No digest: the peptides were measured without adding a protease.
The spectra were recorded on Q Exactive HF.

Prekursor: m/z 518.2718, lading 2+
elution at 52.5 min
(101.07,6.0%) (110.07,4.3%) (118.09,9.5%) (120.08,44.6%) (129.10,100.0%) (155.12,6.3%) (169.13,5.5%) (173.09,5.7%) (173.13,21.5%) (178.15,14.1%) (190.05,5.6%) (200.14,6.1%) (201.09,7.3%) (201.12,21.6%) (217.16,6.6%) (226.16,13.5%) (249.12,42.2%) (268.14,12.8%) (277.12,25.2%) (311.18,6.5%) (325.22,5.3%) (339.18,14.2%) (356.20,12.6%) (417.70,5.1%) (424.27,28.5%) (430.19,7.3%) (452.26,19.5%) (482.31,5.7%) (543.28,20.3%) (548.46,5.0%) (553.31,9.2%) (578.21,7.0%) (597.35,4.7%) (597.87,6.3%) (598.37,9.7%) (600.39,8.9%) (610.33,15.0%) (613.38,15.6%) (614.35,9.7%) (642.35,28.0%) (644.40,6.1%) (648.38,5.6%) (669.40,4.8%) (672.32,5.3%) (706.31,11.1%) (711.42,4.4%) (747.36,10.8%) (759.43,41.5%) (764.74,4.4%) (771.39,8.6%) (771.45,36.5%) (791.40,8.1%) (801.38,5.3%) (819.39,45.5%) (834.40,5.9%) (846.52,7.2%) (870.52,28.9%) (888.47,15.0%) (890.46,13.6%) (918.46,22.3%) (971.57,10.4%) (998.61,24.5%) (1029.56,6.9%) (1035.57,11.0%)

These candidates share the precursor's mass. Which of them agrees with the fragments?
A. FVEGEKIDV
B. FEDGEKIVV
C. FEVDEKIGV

B

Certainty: near certain
Marked peaks: 118.09 y1+; 120.08 immonium F; 217.16 y2+; 249.12 a2+; 277.12 b2+; 430.19 DGEK internal; 578.21 b5+; 644.40 y6+; 706.31 b6+; 759.43 y7+; 791.40 a7+; 801.38 b7-H2O+; 819.39 b7+; 888.47 y8+; 890.46 a8+; 918.46 b8+